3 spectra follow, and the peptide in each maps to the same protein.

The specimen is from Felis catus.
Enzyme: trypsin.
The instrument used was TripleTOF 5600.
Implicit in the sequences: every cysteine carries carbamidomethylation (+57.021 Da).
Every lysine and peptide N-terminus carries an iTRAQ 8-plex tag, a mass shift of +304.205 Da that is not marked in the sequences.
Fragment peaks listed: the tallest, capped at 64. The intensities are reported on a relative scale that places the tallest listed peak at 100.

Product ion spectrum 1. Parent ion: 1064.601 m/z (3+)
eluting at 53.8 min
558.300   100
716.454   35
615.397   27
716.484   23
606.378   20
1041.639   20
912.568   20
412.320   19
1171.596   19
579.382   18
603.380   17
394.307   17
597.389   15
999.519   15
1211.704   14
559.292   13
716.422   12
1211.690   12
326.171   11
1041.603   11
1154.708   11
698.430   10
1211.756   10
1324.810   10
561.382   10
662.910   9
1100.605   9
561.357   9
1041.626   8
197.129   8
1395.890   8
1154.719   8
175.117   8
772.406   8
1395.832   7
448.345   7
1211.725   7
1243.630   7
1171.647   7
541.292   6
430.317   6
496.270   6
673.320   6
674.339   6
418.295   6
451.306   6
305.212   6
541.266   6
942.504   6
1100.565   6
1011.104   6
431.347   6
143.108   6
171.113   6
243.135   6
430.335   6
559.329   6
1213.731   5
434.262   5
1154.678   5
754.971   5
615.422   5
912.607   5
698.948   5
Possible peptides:
* QGLLPVELGLALLEAQAATGGLVDPTQGR (confidence 0.99)
Fragment ions:
  558.300 y5
  716.454 b4
  912.568 b6
  1171.596 y12
  603.380 b3
  999.519 y10
  326.171 int(PVE)
  1154.708 b8
  1324.810 b10
  1041.626 b7
  175.117 y1
  772.406 y7
  1395.832 b11
  1211.725 b9
  673.320 y6
  305.212 cleaved tag
  541.266 y5-NH3
  942.504 y9
  1100.565 y11

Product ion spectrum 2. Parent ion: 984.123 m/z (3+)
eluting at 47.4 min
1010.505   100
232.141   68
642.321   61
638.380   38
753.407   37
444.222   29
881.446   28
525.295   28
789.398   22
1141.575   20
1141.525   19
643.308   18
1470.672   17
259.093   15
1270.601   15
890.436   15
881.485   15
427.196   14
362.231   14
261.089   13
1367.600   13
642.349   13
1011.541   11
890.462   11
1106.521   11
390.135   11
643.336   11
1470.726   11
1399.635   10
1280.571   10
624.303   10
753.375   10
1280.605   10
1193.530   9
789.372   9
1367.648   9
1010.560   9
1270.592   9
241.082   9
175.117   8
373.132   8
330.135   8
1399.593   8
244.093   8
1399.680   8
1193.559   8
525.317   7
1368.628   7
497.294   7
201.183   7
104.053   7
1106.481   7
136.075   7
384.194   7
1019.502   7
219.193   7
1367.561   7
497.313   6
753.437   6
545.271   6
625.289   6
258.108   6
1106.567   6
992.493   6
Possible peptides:
* GYIDQEMEEALSSSSETFPTPDGR (confidence 0.99)
Fragment ions:
  1010.505 b6
  232.141 y2
  642.321 y6
  638.380 b3
  753.407 b4
  444.222 y4
  525.295 b2
  789.398 y7
  1470.672 b10
  259.093 int(EE)
  890.436 y8
  427.196 y4-NH3
  362.231 b1
  261.089 int(EM)
  1367.600 y13
  1106.521 y10
  390.135 int(EME)
  1399.635 b9
  1280.571 y12
  624.303 y6-H2O
  1193.530 y11
  1270.592 b8
  241.082 int(EE-H2O)
  175.117 y1
  330.135 y3-NH3
  244.093 int(DQ)
  497.294 a2
  104.053 immonium M
  136.075 immonium Y
  545.271 y5
  625.289 y6-NH3
  258.108 int(QE)
  992.493 b6-H2O

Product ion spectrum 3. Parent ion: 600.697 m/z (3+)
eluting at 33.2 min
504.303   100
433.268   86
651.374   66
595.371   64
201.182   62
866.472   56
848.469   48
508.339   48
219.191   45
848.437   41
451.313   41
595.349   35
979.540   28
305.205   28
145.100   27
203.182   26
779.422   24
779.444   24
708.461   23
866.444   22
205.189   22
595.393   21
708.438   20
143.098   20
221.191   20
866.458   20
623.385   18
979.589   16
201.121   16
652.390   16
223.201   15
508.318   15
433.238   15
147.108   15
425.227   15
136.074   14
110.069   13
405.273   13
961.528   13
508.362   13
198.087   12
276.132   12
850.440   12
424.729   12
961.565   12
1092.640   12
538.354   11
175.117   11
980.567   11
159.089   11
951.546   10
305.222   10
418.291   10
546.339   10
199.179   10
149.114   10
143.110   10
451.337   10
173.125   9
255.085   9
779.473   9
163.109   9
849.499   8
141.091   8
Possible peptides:
* QAFQSLLLSGK (confidence 0.99)
Fragment ions:
  504.303 b2
  433.268 b1
  651.374 b3
  595.371 y3
  866.472 b5
  848.469 b5-H2O
  508.339 y2
  451.313 y1
  979.540 b6
  779.444 b4
  708.461 y4
  623.385 a3
  405.273 a1
  961.528 b6-H2O
  276.132 int(FQ)
  1092.640 b7

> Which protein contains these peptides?
Epiplakin 1 (EPPK1, A0ABI7VST6).